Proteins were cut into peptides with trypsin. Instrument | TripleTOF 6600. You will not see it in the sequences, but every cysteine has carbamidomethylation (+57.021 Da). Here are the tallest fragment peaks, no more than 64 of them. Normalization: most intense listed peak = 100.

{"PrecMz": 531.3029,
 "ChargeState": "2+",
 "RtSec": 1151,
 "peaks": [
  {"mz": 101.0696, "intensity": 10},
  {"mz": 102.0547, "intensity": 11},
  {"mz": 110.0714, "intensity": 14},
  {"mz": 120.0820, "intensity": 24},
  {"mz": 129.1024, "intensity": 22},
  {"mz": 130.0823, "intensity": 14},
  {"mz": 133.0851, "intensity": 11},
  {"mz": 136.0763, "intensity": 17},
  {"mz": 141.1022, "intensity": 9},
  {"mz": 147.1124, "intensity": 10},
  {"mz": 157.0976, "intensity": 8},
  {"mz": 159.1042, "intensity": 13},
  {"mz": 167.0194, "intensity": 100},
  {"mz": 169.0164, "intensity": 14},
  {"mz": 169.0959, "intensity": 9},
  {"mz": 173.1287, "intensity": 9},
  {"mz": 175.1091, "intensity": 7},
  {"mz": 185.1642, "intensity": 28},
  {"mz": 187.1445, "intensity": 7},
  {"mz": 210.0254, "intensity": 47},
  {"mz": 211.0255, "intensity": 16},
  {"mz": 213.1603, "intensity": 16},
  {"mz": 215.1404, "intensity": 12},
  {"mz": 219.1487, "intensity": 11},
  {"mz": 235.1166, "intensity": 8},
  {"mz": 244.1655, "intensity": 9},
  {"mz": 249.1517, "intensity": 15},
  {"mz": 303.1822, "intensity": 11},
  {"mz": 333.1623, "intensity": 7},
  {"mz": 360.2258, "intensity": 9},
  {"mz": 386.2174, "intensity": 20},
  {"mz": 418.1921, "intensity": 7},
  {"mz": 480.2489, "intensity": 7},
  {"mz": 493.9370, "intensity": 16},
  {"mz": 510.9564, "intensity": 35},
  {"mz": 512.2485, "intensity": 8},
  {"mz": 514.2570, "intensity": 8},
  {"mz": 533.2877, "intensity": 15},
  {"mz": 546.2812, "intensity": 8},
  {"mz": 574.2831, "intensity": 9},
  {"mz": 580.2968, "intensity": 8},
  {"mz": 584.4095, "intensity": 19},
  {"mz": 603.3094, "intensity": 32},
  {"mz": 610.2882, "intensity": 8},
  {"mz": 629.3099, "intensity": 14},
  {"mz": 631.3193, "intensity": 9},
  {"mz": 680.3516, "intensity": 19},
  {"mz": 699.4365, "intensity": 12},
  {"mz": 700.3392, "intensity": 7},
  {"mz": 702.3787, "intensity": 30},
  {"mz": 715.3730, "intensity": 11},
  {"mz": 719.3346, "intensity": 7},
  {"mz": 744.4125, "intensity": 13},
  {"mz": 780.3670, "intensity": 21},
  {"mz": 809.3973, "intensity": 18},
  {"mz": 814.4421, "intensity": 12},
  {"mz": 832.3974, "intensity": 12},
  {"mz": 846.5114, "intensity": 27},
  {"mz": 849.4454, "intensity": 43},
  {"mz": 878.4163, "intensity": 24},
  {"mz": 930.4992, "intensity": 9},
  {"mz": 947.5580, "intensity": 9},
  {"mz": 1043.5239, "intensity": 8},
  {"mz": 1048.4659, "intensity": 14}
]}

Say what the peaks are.
849.45  y8
603.31  y6
702.38  b7
185.16  a2
120.08  Imm-F
129.10  y1-H2O
213.16  b2
102.05  Imm-E
147.11  y1
360.23  b3
546.28  y5

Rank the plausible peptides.
VLFVGGENVK [very high, 99%]

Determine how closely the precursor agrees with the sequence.
That is an error of -0.4 ppm, since the calculated m/z is 531.3031.

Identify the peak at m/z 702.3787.
m/z 702.3787 is due to b7, that is, the first 7 residues (VLFVGGE), charge 1+.

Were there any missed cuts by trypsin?
Missed sites: 0.

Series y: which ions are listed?
y1, y5, y6 and y8.